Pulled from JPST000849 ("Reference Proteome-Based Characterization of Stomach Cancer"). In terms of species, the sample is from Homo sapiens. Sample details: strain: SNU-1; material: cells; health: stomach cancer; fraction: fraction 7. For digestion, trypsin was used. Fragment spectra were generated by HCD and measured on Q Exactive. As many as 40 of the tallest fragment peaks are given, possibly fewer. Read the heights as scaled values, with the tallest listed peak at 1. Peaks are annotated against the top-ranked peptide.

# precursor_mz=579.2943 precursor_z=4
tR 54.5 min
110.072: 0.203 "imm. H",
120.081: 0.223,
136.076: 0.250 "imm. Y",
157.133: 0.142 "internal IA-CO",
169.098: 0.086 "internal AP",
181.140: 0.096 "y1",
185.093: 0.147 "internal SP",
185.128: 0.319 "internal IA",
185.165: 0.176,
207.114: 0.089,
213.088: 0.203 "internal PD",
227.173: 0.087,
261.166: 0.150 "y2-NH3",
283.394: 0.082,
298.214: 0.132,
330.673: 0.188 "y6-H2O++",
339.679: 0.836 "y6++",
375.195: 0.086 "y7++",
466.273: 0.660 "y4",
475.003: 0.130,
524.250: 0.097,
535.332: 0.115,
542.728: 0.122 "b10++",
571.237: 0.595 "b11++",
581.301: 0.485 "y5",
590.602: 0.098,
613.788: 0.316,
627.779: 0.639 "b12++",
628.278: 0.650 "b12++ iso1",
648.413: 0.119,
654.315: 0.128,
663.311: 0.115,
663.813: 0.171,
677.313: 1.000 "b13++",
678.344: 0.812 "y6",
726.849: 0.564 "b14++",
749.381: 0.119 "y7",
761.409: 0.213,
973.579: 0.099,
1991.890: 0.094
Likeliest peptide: SGYHQSASEHGLVVIAPDTSPR[+6.0201]
Match confidence: 0.90
Modified residues: a heavy SILAC label on R22 | Calculated monoisotopic mass: 2313.1445 Da | Precursor error: +1.6 ppm | Matched intensity: 77% | Organism: Homo sapiens | Residues whose order the peaks leave open: S1-H10, T19-P21